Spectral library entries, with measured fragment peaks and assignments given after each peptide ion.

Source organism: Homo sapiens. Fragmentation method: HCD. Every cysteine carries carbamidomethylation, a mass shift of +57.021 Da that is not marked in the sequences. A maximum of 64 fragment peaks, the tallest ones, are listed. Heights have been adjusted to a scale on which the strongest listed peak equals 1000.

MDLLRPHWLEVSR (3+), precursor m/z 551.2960
760.919;1000 "y12++"
703.406;774 "y11++"
490.261;615 "y4"
159.091;611 "W immonium"
603.345;590 "y5"
330.951;564
346.928;493
430.931;448
863.453;400 "b7"
1023.535;350 "y8"
789.429;325 "y6"
490.953;318
361.219;312 "y3"
646.863;302 "y10++"
183.149;295
247.075;294 "b2"
120.081;294
175.119;270 "y1"
191.118;260
590.321;249 "y9++"
136.075;230
406.949;227
364.938;226
201.069;212
752.404;183 "y12-NH3++"
418.233;182
332.967;176
604.336;163
272.175;158
129.102;156
235.119;139 "internal PH"
835.458;138 "a7"
256.129;137
617.385;136
219.079;135 "a2"
581.814;134 "b9++"
1071.554;129
360.158;127 "b3"
324.145;126 "internal HW"
253.165;122
636.310;121
525.274;116 "b8++"
699.307;113
227.101;113
340.948;112
383.277;111 "internal LLR"
219.113;109
498.304;104 "internal DLLR"
629.342;68 "b5"
312.940;67
174.058;65
472.252;64 "y4-H2O"
238.117;62
158.093;62 "y1-NH3"
768.422;59
512.271;58 "y8++"
255.149;57
201.123;57
351.202;56
245.125;56 "y2-NH3"
356.145;55
343.004;55
300.993;54
130.086;52
How sure: almost certain

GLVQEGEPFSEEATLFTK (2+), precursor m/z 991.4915
1269.635;1000 "y11"
357.176;445 "internal VQE"
228.134;431
973.531;350
732.355;349
171.112;294 "b2"
147.112;291 "y1"
244.092;280
585.288;279
407.267;269
175.119;264
522.294;260
1455.686;255 "y13"
567.276;211 "b6-NH3"
248.160;207 "y2"
143.118;189 "a2"
258.109;188
270.182;185 "b3"
187.072;183
395.229;181 "y3"
339.166;178 "internal VQE-H2O"
1584.744;164 "y14"
201.123;151
609.360;149 "y5"
1025.512;132 "y9"
680.401;127 "y6"
857.405;124
568.270;120
635.379;120
185.165;117
875.424;113
470.263;111 "internal LVQE"
215.139;110
212.103;108
213.087;107
744.317;103
183.150;72
715.335;71
527.282;67 "b5"
211.144;66
661.279;66 "internal PFSEEA"
704.365;66
169.097;65
776.363;65
376.188;63
341.220;63 "internal LVQ"
173.128;62
245.076;62
261.159;61
311.172;60
809.440;60 "y7"
230.114;60
383.192;60
845.437;59
508.313;59 "y4"
468.207;59
713.346;59 "b7"
226.117;59
197.128;58
240.097;58
828.414;58
590.249;57 "internal PFSEE"
199.181;56
315.130;56 "internal QEG"
How sure: almost certain

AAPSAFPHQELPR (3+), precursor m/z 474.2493
876.467;1000 "y7"
438.737;966 "y7++"
642.356;860 "y5"
390.211;715 "y6++"
120.081;421 "F immonium"
235.119;399 "internal PH"
514.298;364 "y4"
110.071;299 "H immonium"
272.171;291 "y2"
385.255;287 "y3"
115.087;285 "a2"
591.306;277 "y10++"
157.097;240 "internal PS-CO"
426.890;233 "y11+++"
238.118;233 "internal APS-H2O"
779.415;222 "y6"
256.127;189 "internal APS"
395.204;187
185.092;175 "internal PS"
143.081;157 "b2"
375.202;152
430.225;151 "y7-NH3++"
255.145;142 "y2-NH3"
312.676;131 "y5-H2O++"
372.692;129
500.248;129 "internal PSAFP"
625.332;128 "y5-NH3"
167.081;125 "internal PS-H2O"
403.198;123 "internal PSAF"
175.119;120 "y1"
512.271;120 "y8++"
624.347;102 "y5-H2O"
207.124;92 "internal PH-CO"
429.732;83 "y7-H2O++"
305.160;80
1023.536;77 "y8"
166.061;74
363.177;73 "internal PHQ"
261.124;73
159.076;70 "internal SA"
191.117;69
472.255;65
637.308;64 "internal PSAFPH"
547.792;62 "y9++"
582.797;60 "y10-NH3++"
319.157;59
421.215;58
306.144;55 "internal SAF"
596.299;53
605.299;46 "internal PHQEL"
353.181;44
496.292;44 "y4-H2O"
582.297;41 "y10-H2O++"
131.082;40 "internal SA-CO"
383.188;39
327.671;38
492.220;38 "internal PHQE"
482.241;37
266.125;35 "internal HQ"
508.253;33 "internal HQEL"
540.260;31
668.314;31
385.186;30
859.445;29 "y7-NH3"
How sure: almost certain

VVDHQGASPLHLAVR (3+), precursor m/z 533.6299
458.308;1000 "y4"
595.368;853 "y5"
110.072;829 "H immonium"
298.187;556 "y5++"
345.225;430 "y3"
253.093;363 "internal DH"
171.149;353 "a2"
776.366;346 "b8-H2O"
805.503;324 "y7"
794.378;317 "b8"
175.119;289 "y1"
1004.516;274 "b10"
403.255;271 "y7++"
510.801;230 "y10++"
566.319;224 "y11-NH3++"
429.242;220 "y12+++"
1020.592;212 "y10"
467.584;212 "y13+++"
700.871;192 "y13++"
468.254;183
708.454;160 "y6"
565.825;159 "y11-H2O++"
225.098;156 "internal DH-CO"
707.347;156 "b7"
643.362;151 "y12++"
472.284;137
272.172;133
423.236;131 "a4"
500.607;131 "y14+++"
129.102;131
579.289;118 "b5"
199.144;117 "b2"
357.250;115
571.289;111 "b11++"
446.774;110 "y8++"
381.152;107 "internal DHQ"
251.150;105 "internal LH"
892.542;103 "y8"
120.081;102
527.964;100
710.343;100
1148.654;99 "y11"
239.093;92
451.232;92 "b4"
147.113;90
557.297;89
692.346;88
233.165;81
266.125;80 "internal HQ"
574.828;75 "y11++"
183.149;75
976.525;72 "a10"
524.793;70
481.213;69
929.536;68
578.227;67
806.377;66
527.624;65 "precursor-H2O+++"
596.243;64
461.912;61
223.155;59 "internal LH-CO"
274.186;59 "y2"
539.194;58
750.407;57 "y14++"
How sure: almost certain